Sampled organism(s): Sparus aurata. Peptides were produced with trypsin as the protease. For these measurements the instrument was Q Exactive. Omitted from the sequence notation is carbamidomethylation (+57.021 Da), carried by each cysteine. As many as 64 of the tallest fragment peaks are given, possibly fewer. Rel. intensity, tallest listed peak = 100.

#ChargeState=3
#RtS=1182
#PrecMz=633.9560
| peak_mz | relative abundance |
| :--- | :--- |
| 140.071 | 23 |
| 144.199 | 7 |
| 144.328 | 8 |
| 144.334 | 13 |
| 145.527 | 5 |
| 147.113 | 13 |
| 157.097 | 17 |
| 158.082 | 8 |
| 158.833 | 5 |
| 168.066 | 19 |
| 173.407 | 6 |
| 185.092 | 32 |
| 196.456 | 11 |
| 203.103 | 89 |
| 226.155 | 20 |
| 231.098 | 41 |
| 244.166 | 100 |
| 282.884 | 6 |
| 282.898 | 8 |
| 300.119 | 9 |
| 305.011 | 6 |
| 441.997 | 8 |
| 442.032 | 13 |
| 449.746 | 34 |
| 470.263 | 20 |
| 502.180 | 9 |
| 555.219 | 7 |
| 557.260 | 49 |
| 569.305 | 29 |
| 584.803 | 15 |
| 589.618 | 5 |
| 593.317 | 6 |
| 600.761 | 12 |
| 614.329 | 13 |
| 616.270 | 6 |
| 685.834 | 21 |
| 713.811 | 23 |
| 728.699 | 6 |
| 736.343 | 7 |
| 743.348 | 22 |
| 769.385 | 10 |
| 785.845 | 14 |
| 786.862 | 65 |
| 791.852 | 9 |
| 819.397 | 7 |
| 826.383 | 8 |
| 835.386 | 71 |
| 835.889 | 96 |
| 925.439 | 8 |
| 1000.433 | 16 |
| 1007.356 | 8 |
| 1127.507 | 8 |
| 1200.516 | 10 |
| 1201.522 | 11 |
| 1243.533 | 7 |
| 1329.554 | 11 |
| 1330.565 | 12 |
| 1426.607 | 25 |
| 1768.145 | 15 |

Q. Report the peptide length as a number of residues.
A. It has 17 residues.

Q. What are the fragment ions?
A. y1+ +K (147.113); y2+ +P (244.166); y4+ +PE (470.263); y10++ (584.803); y12++ +SD (685.834); y13++ +D (743.348); y14++ +S (786.862); y15++ +P (835.386); y15+++ (557.260); b2+ +TE (231.098); y2-H2O+ (226.155); y15-H2O++ (826.383); a2+ (203.103); internal PS-CO (157.097); internal PS (185.092); internal PSD (300.119); internal PSDSD (502.180); y15++ 13C (835.889)

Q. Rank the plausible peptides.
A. {"TEPSDSDTSQRPEPEPK": 0.99}